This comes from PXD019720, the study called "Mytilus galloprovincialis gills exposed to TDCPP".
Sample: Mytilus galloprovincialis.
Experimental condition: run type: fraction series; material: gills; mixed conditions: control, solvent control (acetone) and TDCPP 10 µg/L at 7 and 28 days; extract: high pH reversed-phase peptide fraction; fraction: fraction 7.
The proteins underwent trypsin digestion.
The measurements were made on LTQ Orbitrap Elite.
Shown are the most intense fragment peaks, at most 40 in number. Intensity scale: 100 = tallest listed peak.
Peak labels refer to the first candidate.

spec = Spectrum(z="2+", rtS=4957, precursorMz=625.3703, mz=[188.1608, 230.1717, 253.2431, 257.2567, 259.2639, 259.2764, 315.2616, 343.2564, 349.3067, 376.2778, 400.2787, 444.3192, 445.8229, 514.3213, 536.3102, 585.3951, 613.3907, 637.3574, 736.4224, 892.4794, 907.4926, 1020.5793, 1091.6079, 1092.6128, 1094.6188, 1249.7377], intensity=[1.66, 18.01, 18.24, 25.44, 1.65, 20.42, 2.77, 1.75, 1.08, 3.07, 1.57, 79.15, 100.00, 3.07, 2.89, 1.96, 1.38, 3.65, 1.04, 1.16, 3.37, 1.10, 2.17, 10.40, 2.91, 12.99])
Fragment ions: y1 376.2778, y2 536.3102, y3 637.3574, y4 736.4224, y6 907.4926, b1 343.2564, b2 400.2787, b3 514.3213, b4 613.3907, a1 315.2616, a4 585.3951, prec 1249.7377, tag ion 230.1717
Possible peptides:
1. [TMT6plex]-LGNVTC[Carbamidomethyl]K[TMT6plex] | good, 90%
Mods: a TMT 6/10/11-plex tag on the N-terminus, carbamidomethylation on C6 and a TMT 6/10/11-plex tag on K7
Mass error: -0.4 ppm
Matched intensity: 18%
Backbone bonds with an ion: 6 of 6
Neutral mass: 1248.726 Da